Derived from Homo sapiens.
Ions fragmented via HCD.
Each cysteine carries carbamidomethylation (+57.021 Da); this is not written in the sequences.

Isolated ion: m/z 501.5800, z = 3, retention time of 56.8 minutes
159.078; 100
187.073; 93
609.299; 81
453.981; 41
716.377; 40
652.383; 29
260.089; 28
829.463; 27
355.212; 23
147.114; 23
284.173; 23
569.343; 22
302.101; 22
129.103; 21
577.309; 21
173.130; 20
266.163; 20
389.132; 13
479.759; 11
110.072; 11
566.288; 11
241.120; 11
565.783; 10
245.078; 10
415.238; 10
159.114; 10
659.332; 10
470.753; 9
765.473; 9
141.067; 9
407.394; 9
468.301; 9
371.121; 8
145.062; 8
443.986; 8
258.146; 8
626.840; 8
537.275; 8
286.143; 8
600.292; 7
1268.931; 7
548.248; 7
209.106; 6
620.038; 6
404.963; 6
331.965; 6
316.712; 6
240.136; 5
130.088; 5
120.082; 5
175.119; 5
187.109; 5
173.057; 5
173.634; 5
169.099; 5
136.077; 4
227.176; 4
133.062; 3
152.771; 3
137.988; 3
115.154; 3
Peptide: DAVSGDELM[Oxidation]TLAHK
How sure: 99%
Competing matches: none
Modifications: oxidation on M9
Elemental formula: C62H103N17O24S
Monoisotopic mass: 1501.7083 Da
Explained intensity: 77%
Protein: Serine-threonine kinase receptor-associated protein (STRAP, Q9Y3F4)
Position in protein: 87-100
Observed mass: 1501.718 Da
Order not shown by the fragments: D1-A2
Annotated peaks: 159.078 is a2; 187.073 is b2; 609.299 is y11^2; 716.377 is y6; 652.383 is y6-CH4SO; 260.089 is internal SGD; 829.463 is y7; 355.212 is y3; 147.114 is y1; 284.173 is y2; 569.343 is y5; 302.101 is internal GDE; 129.103 is y1-H2O; 266.163 is y2-H2O; 389.132 is internal SGDE; 479.759 is y8^2; 110.072 is H immonium; 566.288 is y10^2 13C; 565.783 is y10^2; 245.078 is internal DE; 415.238 is y7^2; 159.114 is internal VS-CO; 470.753 is y8-H2O^2; 765.473 is y7-CH4SO; 468.301 is y4; 145.062 is internal SG; 258.146 is a3; 537.275 is y9^2; 286.143 is b3; 600.292 is y11-H2O^2; 209.106 is internal AH; 130.088 is y1-NH3; 187.109 is internal VS; 173.057 is internal GD; 169.099 is internal VS-H2O